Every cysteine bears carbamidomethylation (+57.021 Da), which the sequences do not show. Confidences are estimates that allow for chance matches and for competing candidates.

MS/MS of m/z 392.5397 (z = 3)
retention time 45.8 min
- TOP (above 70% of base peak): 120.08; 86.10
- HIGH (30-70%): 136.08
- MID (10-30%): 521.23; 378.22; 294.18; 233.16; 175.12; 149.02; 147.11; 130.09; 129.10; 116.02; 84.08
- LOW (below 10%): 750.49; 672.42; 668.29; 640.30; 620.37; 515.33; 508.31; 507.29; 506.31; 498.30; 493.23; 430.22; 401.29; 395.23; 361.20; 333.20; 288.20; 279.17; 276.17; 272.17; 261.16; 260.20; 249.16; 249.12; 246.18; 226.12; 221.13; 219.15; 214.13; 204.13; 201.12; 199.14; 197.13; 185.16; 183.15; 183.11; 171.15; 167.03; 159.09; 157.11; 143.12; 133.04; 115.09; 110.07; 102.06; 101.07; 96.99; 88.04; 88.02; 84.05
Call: RGFCFITFK, 99%
Formula: C56H82N14O12S
Precursor mass error: +1.3 ppm
Matched intensity: 60%
Backbone bonds with an ion: 7 of 8
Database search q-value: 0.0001
Protein match: Heterogeneous nuclear ribonucleoprotein D0 (HNRNPD, Q14103)
Residues: 223-231
Protein's organism: Homo sapiens
Labelled peaks: 86.10 is imm L/I | 120.08 is imm F | 147.11 is y1 | 233.16 is FI-CO internal | 129.10 is y1-H2O | 84.08 is imm K-NH3 | 130.09 is y1-NH3 | 521.23 is b4 | 294.18 is y2 | 395.23 is y3 | 361.20 is b3 | 221.13 is TF-CO internal | 133.04 is imm C(cam) | 333.20 is a3 | 493.23 is a4 | 640.30 is a5 | 261.16 is FI internal | 508.31 is y4 | 214.13 is b2 | 668.29 is b5 | 249.12 is TF internal | 276.17 is y2-H2O

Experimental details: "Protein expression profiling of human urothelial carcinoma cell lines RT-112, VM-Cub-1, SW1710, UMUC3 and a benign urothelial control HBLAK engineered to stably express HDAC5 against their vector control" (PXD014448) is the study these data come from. The analysed material came from Homo sapiens. Sample conditions: strain: HBLAK; material: cultured cells; genotype: empty vector control; health: benign urothelial; medium: CnT-Prime epithelial culture medium. Protease for the digest: trypsin. Tandem mass spectra were obtained on Q Exactive by means of HCD fragmentation.